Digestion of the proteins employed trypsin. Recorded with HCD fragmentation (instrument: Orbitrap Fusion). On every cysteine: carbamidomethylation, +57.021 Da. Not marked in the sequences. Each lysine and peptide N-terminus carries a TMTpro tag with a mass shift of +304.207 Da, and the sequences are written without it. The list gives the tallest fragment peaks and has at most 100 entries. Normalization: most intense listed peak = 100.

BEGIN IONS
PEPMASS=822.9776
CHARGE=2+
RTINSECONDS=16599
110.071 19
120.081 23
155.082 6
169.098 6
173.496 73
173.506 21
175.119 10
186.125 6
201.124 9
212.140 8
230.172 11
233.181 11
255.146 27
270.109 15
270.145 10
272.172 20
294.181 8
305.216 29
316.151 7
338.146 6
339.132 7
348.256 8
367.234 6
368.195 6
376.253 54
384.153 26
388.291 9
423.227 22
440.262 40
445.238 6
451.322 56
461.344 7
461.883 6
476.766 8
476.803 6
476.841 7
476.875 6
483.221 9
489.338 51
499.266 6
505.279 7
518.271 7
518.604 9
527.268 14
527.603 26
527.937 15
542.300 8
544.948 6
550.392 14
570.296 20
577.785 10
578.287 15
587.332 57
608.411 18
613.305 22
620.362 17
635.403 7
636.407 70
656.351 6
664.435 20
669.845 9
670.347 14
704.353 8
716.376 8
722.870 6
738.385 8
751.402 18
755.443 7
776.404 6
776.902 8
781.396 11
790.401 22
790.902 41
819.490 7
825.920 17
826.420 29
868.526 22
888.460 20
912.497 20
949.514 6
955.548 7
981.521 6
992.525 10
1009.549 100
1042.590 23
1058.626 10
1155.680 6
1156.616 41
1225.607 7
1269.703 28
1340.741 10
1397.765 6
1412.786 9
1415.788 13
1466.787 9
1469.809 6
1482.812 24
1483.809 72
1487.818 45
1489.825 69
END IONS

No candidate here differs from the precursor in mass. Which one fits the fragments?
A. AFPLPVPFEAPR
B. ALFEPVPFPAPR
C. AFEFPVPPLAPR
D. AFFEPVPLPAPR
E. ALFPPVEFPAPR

The answer is E, ALFPPVEFPAPR. Counting the matched b and y ions gives 7 for A, 12 for B, 4 for C, 5 for D and 14 for E.

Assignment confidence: 99%
Fragment assignments: [(120.081, "Imm-F"), (175.119, "y1"), (255.146, "y2-NH3"), (272.172, "y2"), (294.181, "int. PPV"), (305.216, "whole tag"), (348.256, "a1"), (376.253, "b1"), (423.227, "int. PPVE"), (440.262, "y4"), (461.344, "a2"), (489.338, "b2"), (505.279, "y9++"), (570.296, "int. PPVEF"), (587.332, "y5"), (608.411, "a3"), (636.407, "b3"), (716.376, "y6"), (912.497, "y8"), (992.525, "y9-NH3"), (1009.549, "y9"), (1058.626, "b7"), (1156.616, "y10"), (1269.703, "y11")]